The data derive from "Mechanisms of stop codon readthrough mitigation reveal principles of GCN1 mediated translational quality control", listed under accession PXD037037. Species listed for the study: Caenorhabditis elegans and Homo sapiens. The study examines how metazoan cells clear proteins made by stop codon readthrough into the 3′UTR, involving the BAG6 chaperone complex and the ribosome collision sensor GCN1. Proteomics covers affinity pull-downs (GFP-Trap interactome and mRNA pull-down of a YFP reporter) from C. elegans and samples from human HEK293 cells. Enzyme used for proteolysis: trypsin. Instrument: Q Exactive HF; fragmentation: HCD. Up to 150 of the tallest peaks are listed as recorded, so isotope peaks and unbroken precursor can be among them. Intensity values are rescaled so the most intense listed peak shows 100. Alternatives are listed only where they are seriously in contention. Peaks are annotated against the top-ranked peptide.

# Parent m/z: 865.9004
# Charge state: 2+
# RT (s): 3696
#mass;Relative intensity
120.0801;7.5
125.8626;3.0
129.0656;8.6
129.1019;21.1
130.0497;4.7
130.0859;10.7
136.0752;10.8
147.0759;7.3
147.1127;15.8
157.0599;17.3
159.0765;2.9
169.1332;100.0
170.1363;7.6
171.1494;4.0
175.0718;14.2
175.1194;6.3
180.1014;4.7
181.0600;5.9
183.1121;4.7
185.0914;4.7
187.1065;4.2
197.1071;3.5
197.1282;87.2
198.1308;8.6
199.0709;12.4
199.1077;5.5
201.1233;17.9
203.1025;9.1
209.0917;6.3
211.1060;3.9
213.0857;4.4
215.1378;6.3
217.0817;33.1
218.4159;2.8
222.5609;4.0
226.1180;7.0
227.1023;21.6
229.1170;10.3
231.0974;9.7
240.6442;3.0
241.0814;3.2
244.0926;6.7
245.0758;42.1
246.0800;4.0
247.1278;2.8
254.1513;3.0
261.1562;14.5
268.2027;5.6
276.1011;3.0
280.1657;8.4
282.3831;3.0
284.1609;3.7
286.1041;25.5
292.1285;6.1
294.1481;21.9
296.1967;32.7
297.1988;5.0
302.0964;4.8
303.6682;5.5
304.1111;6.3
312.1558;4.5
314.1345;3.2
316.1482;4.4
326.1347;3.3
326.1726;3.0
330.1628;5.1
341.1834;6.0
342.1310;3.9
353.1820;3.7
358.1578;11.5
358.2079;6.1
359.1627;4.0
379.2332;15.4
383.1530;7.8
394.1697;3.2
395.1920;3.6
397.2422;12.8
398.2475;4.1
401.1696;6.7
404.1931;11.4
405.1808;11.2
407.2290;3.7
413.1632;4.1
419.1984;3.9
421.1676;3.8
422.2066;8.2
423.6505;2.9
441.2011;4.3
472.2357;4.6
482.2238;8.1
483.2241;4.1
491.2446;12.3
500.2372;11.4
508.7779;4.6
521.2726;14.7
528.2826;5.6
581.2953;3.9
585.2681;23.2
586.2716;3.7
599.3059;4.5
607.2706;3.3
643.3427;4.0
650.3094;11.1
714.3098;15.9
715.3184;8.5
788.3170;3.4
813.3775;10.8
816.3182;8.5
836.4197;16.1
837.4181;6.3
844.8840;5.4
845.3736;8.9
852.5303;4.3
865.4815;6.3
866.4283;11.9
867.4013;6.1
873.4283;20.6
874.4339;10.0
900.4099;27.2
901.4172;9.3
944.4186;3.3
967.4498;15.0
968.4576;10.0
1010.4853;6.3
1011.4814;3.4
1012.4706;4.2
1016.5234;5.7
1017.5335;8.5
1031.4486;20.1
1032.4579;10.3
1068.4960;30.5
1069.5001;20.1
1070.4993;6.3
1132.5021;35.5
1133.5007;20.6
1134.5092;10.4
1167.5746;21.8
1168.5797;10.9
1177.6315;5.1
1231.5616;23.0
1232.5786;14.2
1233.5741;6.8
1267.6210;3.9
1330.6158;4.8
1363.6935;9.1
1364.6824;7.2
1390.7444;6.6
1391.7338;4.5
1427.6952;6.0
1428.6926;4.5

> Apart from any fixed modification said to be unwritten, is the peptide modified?
The answer is yes: oxidation on M14.

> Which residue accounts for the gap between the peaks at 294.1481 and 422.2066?
For a gap of 128.0585, the match is glutamine (Q), with residue mass 128.0586.

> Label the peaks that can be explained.
147.1127 is y1 +K | 294.1481 is y2 +M[+15.9949] | 422.2066 is y3 +Q | 585.2681 is y4 +Y | 714.3098 is y5 +E | 813.3775 is y6 +V | 900.4099 is y7 +S | 1031.4486 is y8 +M | 1132.5021 is y9 +T | 1231.5616 is y10 +V | 1330.6158 is y11 +V | 1427.6952 is y12 +P | 175.0718 is b2 +SS | 304.1111 is b3 +E | 401.1696 is b4 +P | 500.2372 is b5 +V | 599.3059 is b6 +V | 129.1019 is y1-H2O | 130.0859 is y1-NH3 | 358.2079 is y3-CH4SO | 404.1931 is y3-H2O | 405.1808 is y3-NH3 | 521.2726 is y4-CH4SO | 650.3094 is y5-CH4SO | 836.4197 is y7-CH4SO | 967.4498 is y8-CH4SO | 1068.4960 is y9-CH4SO | 1167.5746 is y10-CH4SO | 1363.6935 is y12-CH4SO | 157.0599 is b2-H2O | 286.1041 is b3-H2O | 383.1530 is b4-H2O | 482.2238 is b5-H2O | 581.2953 is b6-H2O | 147.0759 is a2 | 296.1967 is int(PVV) | 314.1345 is int(SEP) | 316.1482 is int(SVE) | 326.1726 is int(EPV) | 397.2422 is int(PVVT) | 419.1984 is int(VTMS) | 528.2826 is int(PVVTM) | 136.0752 is immonium Y | 297.1988 is int(PVV) 13C | 398.2475 is int(PVVT) 13C | 483.2241 is b5-H2O 13C | 586.2716 is y4 13C | 715.3184 is y5 13C | 837.4181 is y7-CH4SO 13C | 901.4172 is y7 13C | 968.4576 is y8-CH4SO 13C | 1032.4579 is y8 13C | 1069.5001 is y9-CH4SO 13C | 1070.4993 is y9-CH4SO 13C2 | 1133.5007 is y9 13C | 1134.5092 is y9 13C2 | 1168.5797 is y10-CH4SO 13C | 1428.6926 is y12 13C

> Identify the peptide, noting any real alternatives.
SSEPVVTMSVEYQM[+15.9949]K, secure

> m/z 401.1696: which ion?
m/z: 401.1696 | Ion: b4 | Description: the first 4 residues (SSEP), charge 1+

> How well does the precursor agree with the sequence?
The theoretical value, m/z 865.9024, yields a relative error of -2.3 ppm.